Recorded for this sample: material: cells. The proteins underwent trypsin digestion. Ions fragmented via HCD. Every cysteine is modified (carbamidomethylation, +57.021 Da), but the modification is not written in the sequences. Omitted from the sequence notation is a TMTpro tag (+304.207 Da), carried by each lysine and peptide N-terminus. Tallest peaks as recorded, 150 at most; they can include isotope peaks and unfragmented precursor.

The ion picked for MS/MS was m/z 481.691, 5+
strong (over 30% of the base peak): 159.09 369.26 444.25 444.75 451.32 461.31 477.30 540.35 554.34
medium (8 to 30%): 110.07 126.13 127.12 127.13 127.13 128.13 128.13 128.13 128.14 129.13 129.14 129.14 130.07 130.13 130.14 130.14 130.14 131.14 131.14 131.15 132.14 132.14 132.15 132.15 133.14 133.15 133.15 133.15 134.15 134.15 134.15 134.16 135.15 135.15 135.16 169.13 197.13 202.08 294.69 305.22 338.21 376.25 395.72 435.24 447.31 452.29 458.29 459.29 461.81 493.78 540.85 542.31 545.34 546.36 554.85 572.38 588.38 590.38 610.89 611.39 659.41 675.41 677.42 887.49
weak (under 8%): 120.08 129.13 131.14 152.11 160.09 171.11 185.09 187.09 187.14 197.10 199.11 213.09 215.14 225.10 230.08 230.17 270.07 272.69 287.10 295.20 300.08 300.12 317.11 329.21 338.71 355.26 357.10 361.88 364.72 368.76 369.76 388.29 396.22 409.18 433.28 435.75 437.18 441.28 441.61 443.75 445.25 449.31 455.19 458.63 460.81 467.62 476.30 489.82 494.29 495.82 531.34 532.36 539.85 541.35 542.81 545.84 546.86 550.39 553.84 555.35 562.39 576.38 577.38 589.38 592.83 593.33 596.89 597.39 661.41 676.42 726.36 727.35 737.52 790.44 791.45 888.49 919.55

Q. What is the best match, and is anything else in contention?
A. KPSWLTPVPDSHK
Conf.: confident

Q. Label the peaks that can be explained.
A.
imm. H 110.07
reporter ion 126.13
reporter ion 127.12
reporter ion 127.13
reporter ion 127.13
reporter ion 128.13
reporter ion 128.13
reporter ion 128.13
reporter ion 128.14
reporter ion 129.13
reporter ion 129.13
reporter ion 129.14
reporter ion 129.14
reporter ion 130.13
reporter ion 130.14
reporter ion 130.14
reporter ion 130.14
reporter ion 131.14
reporter ion 131.14
reporter ion 131.14
reporter ion 131.15
reporter ion 132.14
reporter ion 132.14
reporter ion 132.15
reporter ion 132.15
reporter ion 133.14
reporter ion 133.15
reporter ion 133.15
reporter ion 133.15
reporter ion 134.15
reporter ion 134.15
reporter ion 134.15
reporter ion 134.16
reporter ion 135.15
reporter ion 135.15
reporter ion 135.16
imm. W 159.09
imm. W isotope 160.09
int. PV-CO 169.13
int. TP-CO 171.11
int. PS 185.09
int. LT-CO 187.14
int. SH-CO 197.10
int. PV 197.13
int. TP 199.11
int. PD 213.09
int. LT 215.14
int. SH 225.10
y2^2+ 294.69
y2^2+ isotope 295.20
int. PDS 300.12
cleaved tag 305.22
y3-H2O^2+ 329.21
y3^2+ 338.21
y3^2+ isotope 338.71
y7^3+ 361.88
b1^2+ 369.26
b1^2+ isotope 369.76
y4^2+ 395.72
y4^2+ isotope 396.22
y5-H2O^2+ 435.24
y5-H2O^2+ isotope 435.75
int. PDSH 437.18
y5^2+ 444.25
y5^2+ isotope 444.75
y5^2+ 2nd isotope 445.25
y1 451.32
b3-H2O^2+ 452.29
b3^2+ 461.31
b3^2+ isotope 461.81
y6^2+ 493.78
y6^2+ isotope 494.29
y7^2+ 542.31
y7^2+ isotope 542.81
b4-H2O^2+ 545.34
b4-H2O^2+ isotope 545.84
b4^2+ 554.34
b4^2+ isotope 554.85
b4^2+ 2nd isotope 555.35
y2 588.38
y2 isotope 589.38
y8^2+ 592.83
y8^2+ isotope 593.33
b5^2+ 610.89
b5^2+ isotope 611.39
b6^2+ 661.41
y3 675.41
y3 isotope 676.42
b1 737.52
y4 790.44
y5 887.49
y5 isotope 888.49